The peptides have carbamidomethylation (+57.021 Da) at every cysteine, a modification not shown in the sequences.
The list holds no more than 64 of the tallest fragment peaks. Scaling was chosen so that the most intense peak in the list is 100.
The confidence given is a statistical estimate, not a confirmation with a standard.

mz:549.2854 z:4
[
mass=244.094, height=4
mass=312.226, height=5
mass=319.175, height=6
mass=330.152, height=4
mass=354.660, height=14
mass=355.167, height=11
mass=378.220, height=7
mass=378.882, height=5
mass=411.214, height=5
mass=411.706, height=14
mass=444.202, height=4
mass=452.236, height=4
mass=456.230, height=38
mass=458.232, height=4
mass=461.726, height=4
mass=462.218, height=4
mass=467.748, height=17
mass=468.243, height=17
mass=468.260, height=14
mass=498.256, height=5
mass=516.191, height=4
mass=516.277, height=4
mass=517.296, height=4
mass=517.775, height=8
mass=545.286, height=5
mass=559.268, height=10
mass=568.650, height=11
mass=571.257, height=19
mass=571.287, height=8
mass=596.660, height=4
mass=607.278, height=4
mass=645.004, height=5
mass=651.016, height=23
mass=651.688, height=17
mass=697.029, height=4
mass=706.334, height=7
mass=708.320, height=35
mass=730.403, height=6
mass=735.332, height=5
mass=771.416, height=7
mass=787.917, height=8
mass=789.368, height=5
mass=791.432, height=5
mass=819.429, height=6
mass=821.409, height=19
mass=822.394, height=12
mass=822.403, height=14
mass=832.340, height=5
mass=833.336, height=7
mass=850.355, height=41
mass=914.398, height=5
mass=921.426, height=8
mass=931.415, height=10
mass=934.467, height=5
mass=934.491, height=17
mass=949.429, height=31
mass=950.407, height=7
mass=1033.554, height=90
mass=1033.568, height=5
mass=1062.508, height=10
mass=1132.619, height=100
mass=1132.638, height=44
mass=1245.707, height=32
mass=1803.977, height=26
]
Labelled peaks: b2 (244.094), int(VIV) (312.226), y3 (319.175), y6++ (354.660), y4 (456.230), y8++ (467.748), y5 (571.257), b17+++ (645.004), y17+++ (651.016), y6 (708.320), y13++ (730.403), b6 (735.332), y14++ (787.917), y7 (821.409), b7-H2O (832.340), b7-NH3 (833.336), b7 (850.355), a8 (921.426), b8-H2O (931.415), y8 (934.491), b8 (949.429), y9 (1033.554), b9 (1062.508), y10 (1132.619), y11 (1245.707), y16 (1803.977)
Peptide matches: {"DQFTKDDVIVVLLHDHGSR": "near certain"}
Chemical formula: C96H152N28O31; Theoretical neutral mass: 2193.1178 Da; Precursor error: -2.4 ppm; Intensity explained: 66%; Protein match: Pyridoxal-phosphate dependent enzyme (D1631_07835, A0A3M7TI18); Organism: Chryseobacterium nematophagum; Order not fixed by the main ion series: D1-Q2, T4-K5, S18-R19

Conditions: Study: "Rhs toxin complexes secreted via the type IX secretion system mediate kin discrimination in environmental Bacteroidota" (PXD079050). The sample was taken from Chryseobacterium nematophagum. Experimental condition: material: culture supernatant (secreted proteins); genotype: wild type; time: overnight culture; extract: TCA precipitation. The digest was prepared with trypsin. For these measurements the instrument was timsTOF HT.